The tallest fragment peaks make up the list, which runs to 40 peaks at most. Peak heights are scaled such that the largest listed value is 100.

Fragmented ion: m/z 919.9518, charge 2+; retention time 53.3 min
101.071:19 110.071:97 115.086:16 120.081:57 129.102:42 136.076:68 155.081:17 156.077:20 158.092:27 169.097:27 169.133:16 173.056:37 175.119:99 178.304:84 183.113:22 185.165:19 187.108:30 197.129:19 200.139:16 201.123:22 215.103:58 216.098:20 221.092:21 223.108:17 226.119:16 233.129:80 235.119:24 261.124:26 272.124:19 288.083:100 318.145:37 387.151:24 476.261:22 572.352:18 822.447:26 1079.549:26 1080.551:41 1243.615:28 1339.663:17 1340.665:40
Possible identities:
#1 VDGDLPYGAESYGNILR (0.99)
Formula: C81H123N21O28
Calculated monoisotopic mass: 1837.8846 Da
Mass error: +2.4 ppm
Bond coverage: 8 of 16
Species: Scylla paramamosain
Precursor neutral mass: 1837.889 Da
Fragment assignments: y1 +R (175.119); y5 (572.352); y7 +SY (822.447); y10 +GAE (1079.549); y12 +PY (1339.663); b2 +VD (215.103); b3 +G (272.124); b4 +D (387.151); y1-17 (158.092); a2 (187.108); int. DGD (288.083); int. PYG (318.145); Imm-Y (136.076)

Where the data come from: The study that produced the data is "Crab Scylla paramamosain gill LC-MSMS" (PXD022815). The specimen is from Scylla paramamosain. Enzyme: trypsin. Tandem mass spectra were obtained on Orbitrap Fusion Lumos by means of HCD fragmentation.